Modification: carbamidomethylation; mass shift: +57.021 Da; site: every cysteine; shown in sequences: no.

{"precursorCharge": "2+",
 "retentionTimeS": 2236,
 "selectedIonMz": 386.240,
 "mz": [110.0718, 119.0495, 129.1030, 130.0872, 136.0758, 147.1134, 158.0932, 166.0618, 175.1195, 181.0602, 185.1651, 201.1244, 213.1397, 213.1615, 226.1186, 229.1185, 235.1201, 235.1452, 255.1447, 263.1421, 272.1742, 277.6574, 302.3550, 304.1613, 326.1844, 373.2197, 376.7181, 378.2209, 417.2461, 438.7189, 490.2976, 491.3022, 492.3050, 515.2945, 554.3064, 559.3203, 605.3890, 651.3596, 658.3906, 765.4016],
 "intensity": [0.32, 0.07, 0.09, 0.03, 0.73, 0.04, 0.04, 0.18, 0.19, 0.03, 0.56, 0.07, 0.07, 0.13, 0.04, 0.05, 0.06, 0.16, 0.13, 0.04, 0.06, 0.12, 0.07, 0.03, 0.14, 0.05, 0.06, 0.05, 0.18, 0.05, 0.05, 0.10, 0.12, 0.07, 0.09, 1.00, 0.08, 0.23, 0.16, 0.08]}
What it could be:
1. IVSVTPR - 98%
Explained intensity: 40%; Bond coverage: 5 of 6; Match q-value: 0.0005; From protein: Ubiquinone biosynthesis monooxygenase COQ6, mitochondrial (COQ6, P53318); Location: 84-90; Taxon: Saccharomyces cerevisiae
Fragment annotation:
y1-NH3	158.0932
y1	175.1195
a2	185.1651
b2	213.1615
y2-NH3	255.1447
y2	272.1742
y3	373.2197
y5	559.3203
y6	658.3906

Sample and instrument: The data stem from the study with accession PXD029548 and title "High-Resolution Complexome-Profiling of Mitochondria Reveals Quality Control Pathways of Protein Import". Taxonomy: Saccharomyces cerevisiae. Experimental condition: material: isolated mitochondria; extract: digitonin-solubilised protein complexes, blue native gel slice; fraction: gel slice 113. Peptides were generated by digestion with trypsin. Measured on Orbitrap Exploris 480.